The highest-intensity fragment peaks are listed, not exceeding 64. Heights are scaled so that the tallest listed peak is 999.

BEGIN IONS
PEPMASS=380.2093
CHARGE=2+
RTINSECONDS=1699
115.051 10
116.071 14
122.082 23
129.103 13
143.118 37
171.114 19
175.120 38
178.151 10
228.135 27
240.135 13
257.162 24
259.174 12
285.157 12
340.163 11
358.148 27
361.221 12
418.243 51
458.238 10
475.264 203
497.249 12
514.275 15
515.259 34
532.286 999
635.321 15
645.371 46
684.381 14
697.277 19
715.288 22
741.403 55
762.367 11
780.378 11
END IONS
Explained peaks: 175.120 is y1 | 361.221 is y3 | 418.243 is y4 | 475.264 is y5 | 532.286 is y6 | 645.371 is y7 | 115.051 is b2 | 228.135 is b3 | 285.157 is b4 | 257.162 is y2-NH3 | 458.238 is y5-NH3 | 514.275 is y6-H2O | 515.259 is y6-NH3 | 684.381 is y8-H2O | 143.118 is GL-CO internal | 171.114 is GL internal
Peptide call: GGLGGGSVR (99%)
PTMs: none | Chemical formula: C30H54N12O11 | Calculated monoisotopic mass: 758.4035 Da | Bond coverage: 6 of 8 | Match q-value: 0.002 | Residues the ladder does not order: S7-V8

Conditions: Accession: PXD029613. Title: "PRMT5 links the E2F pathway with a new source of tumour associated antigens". The sample was prepared from Homo sapiens. Conditions of this sample: strain: HCT116; material: colon cancer cells. There was no protease digestion in this experiment. Instrument for these spectra: Orbitrap Fusion Lumos.